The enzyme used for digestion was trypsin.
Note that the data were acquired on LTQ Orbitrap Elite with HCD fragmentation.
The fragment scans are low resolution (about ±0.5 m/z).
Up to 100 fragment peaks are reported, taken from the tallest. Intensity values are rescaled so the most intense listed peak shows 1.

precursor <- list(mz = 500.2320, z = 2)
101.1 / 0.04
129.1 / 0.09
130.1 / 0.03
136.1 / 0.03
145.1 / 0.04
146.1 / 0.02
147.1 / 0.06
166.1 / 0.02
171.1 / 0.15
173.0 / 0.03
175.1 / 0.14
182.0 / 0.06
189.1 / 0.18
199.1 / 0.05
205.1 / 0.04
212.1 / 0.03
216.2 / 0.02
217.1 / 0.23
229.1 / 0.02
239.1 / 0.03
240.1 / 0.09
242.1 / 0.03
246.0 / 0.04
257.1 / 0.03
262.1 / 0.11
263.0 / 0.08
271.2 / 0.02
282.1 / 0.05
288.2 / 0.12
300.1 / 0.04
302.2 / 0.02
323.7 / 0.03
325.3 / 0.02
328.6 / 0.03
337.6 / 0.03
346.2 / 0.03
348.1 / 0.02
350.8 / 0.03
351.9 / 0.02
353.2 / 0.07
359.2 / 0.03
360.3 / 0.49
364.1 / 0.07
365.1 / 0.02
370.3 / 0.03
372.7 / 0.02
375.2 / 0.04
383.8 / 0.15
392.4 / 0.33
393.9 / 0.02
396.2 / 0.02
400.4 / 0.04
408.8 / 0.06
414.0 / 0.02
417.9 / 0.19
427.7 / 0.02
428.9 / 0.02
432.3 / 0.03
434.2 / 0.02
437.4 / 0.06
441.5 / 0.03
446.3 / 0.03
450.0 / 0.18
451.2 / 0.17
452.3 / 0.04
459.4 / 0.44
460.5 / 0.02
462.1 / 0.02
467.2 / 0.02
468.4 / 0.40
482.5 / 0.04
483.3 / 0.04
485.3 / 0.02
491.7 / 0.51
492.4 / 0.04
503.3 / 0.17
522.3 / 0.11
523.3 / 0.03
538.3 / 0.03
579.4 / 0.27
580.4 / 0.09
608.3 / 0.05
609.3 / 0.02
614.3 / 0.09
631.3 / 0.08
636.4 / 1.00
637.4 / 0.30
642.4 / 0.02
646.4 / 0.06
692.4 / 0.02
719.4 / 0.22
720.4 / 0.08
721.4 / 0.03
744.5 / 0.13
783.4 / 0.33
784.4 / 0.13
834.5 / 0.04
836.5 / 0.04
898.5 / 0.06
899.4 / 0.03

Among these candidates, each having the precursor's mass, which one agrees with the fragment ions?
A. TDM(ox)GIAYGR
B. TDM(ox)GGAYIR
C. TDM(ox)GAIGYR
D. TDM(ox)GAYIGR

It's B: TDM(ox)GGAYIR. Matching b and y ions: 9 for A, 13 for B, 10 for C and 10 for D.

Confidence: 99%
Peak annotations:
136.1  Y immonium
175.1  y(1)
189.1  a(2)
199.1  b(2)-H2O
217.1  b(2)
262.1  y(4)++
288.2  y(2)
346.2  b(3)-H2O
364.1  b(3)
365.1  b(3) 13C
392.4  y(7)++
450.0  y(8)++
491.7  precursor-H2O++
522.3  y(4)
523.3  y(4) 13C
579.4  y(5)
580.4  y(5) 13C
636.4  y(6)
637.4  y(6) 13C
783.4  y(7)
784.4  y(7) 13C
898.5  y(8)
899.4  y(8) 13C